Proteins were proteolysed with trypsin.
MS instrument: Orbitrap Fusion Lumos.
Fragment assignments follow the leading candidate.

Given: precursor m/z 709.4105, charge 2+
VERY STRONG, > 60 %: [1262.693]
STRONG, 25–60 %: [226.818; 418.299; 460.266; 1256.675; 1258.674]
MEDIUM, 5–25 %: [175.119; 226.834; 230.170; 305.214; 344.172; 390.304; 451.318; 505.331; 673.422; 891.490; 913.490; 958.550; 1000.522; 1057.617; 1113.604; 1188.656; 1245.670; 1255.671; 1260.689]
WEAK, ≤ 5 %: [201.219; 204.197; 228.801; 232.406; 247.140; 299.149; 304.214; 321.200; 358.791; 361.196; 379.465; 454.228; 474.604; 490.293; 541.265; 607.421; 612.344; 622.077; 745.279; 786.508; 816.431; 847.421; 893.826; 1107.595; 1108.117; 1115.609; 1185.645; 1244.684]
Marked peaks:
175.119,y1
361.196,y2
460.266,y3
816.431,y7
913.490,y8
1000.522,y9
418.299,b1
505.331,b2
673.422,b4
786.508,b5
958.550,b7
1057.617,b8
344.172,y2-NH3
390.304,a1
454.228,int. PALGD
305.214,tag ion
Match: (tmtpro)-LSPALGDVWR (very strong, 99%)
Modifications: a TMTpro tag on the N-terminus | Chemical formula: C59[13C]7H105N15[15N]2O17 | Precursor error: +1.0 ppm | Cleavages seen: 8 of 9